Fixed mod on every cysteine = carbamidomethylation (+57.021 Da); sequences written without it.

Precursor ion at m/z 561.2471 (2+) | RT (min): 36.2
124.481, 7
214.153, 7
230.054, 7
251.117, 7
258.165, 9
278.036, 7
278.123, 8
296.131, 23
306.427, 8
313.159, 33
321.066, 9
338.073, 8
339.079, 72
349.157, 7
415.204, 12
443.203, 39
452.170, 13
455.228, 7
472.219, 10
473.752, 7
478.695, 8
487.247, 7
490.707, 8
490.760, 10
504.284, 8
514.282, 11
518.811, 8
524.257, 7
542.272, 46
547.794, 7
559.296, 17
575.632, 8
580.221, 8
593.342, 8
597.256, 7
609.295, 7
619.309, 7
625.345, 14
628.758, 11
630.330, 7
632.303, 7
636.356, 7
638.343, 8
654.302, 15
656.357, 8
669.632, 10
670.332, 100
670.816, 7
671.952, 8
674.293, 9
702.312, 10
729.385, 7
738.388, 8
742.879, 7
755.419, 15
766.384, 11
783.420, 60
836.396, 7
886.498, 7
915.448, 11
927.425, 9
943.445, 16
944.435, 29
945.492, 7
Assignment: GTHFVQLCC 99%
Mods: only the fixed ones
Theoretical neutral mass: 1120.4794 Da
Cleavages seen: 6 of 8
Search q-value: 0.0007
Source protein: Methylcrotonoyl-CoA carboxylase beta chain, mitochondrial (MCCC2, Q9HCC0)
Termini: one end was not made by the enzyme
Residues whose order the peaks leave open: G1-H3
Labelled peaks:
mz,ion
278.123,b3-H2O
296.131,b3
321.066,y2-H2O
339.079,y2
443.203,b4
472.219,b8++
524.257,b5-H2O
542.272,b5
580.221,y4
670.332,b6
755.419,a7
766.384,b7-NH3
783.420,b7
915.448,a8
943.445,b8

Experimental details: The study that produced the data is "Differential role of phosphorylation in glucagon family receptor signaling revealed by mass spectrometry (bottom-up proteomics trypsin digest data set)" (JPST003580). Taxon: Homo sapiens. The sample: strain: FreeStyle 293-F; material: cells; treatment: biotinylated GCGR antagonist; dose: 1 µM; time: 10 min. Digestion: trypsin.